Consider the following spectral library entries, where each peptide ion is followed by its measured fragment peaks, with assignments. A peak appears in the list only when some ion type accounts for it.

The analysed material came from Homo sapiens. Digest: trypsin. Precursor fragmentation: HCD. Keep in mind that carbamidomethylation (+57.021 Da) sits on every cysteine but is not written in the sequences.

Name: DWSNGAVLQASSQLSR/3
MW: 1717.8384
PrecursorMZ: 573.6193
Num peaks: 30
159.091 94 imm W
175.119 115 y1
228.133 51 GAV internal
242.149 184 LQ internal
243.108 64 NGA internal
259.103 79 SNG internal
262.150 146 y2
274.118 481 a2
284.103 165 b2-H2O
302.113 229 b2
330.142 84 SNGA internal
341.217 39 VLQ internal
375.233 155 y3
429.724 190 y8-H2O^2
503.293 165 y4
560.206 45 b5
590.324 329 y5
613.233 57 b6-H2O
614.222 81 b6-NH3
631.245 158 b6
659.340 45 y6-H2O
677.356 850 y6
713.289 176 b7-NH3
748.393 999 y7
843.400 42 b8
859.426 247 y8-NH3
876.452 557 y8
972.505 69 y9-NH3
989.535 265 y9
1088.604 87 y10
Confidence: almost certain